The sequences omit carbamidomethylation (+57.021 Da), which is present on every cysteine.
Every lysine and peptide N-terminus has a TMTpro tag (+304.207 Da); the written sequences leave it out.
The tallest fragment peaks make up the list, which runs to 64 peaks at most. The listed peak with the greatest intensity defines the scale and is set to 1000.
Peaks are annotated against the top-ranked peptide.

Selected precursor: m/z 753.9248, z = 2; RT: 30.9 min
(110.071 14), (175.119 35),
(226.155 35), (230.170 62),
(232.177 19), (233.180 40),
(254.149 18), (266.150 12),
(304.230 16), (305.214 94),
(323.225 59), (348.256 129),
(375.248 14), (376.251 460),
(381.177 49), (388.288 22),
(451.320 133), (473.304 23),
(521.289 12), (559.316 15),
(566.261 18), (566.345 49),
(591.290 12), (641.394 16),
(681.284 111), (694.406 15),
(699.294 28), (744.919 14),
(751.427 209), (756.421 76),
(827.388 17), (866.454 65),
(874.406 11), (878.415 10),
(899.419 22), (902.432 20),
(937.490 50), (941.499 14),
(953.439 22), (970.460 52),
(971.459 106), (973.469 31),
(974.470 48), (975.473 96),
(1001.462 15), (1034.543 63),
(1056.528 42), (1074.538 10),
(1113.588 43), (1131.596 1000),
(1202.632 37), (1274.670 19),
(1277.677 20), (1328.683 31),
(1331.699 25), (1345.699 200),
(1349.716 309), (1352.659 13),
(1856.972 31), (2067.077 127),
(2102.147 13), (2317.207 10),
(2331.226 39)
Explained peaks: 451.320 [y1 +K], 566.345 [y2 +D], 694.406 [y3 +Q], 751.427 [y4 +G], 866.454 [y5 +D], 937.490 [y6 +A], 1034.543 [y7 +P], 1131.596 [y8 +P], 376.251 [b1 +A], 473.304 [b2 +P], 641.394 [b4 +PA], 756.421 [b5 +D], 941.499 [b7 +GQ], 1056.528 [b8 +D], 1113.588 [y8-18], 348.256 [a1], 744.919 [p-18(2+)], 266.150 [int(PPA)], 381.177 [int(PPAD)], 566.261 [int(PPADGQ)], 305.214 [tag ion]
What it could be:
  APPADGQDK (prob. 0.99)
Modified residues: only the fixed ones | Monoisotopic mass: 1505.8335 Da | Explained intensity: 58% | Bonds covered: 8 of 8 | From protein: Translin-associated protein X (Tsnax, Q9JHB5) | Residues: 165-173 | Neutral mass: 1505.835 Da | Stretches of unproven order: none

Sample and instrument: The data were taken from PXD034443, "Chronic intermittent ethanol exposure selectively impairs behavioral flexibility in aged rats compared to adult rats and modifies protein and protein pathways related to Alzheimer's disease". The sample is from Rattus norvegicus. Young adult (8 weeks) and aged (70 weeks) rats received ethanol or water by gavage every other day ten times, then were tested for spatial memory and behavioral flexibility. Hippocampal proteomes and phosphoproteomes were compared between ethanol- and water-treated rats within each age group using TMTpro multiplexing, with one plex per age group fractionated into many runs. Experimental condition: material: hippocampus; time: aged (70 weeks old at start); tmt mix: ethanol gavage and water gavage rats; fraction: 19. Peptides were produced with trypsin as the protease. Instrument: Q Exactive HF.